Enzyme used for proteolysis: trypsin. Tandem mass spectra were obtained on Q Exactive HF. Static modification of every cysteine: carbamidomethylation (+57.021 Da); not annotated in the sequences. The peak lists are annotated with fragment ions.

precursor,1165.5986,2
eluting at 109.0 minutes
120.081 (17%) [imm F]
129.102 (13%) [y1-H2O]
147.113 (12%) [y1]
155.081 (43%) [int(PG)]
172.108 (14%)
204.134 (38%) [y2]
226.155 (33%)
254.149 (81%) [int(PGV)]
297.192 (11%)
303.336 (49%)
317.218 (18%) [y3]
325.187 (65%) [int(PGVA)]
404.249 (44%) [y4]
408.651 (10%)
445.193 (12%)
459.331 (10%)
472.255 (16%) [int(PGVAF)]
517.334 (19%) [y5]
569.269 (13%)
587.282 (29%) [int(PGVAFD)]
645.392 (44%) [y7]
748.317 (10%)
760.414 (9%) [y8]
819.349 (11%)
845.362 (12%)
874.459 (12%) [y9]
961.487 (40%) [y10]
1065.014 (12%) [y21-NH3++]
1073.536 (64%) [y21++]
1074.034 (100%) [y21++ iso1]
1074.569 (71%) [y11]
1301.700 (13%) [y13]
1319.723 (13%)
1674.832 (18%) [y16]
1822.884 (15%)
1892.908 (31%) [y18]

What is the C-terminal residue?
Lysine (K)

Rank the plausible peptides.
ALPGVAFDEENILSNDGALSLGK (confidence 0.99)

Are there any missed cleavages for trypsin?
No site was missed.

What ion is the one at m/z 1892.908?
m/z 1892.908 = y18; the last 18 residues (AFDEENILSNDGALSLGK), charge 1+.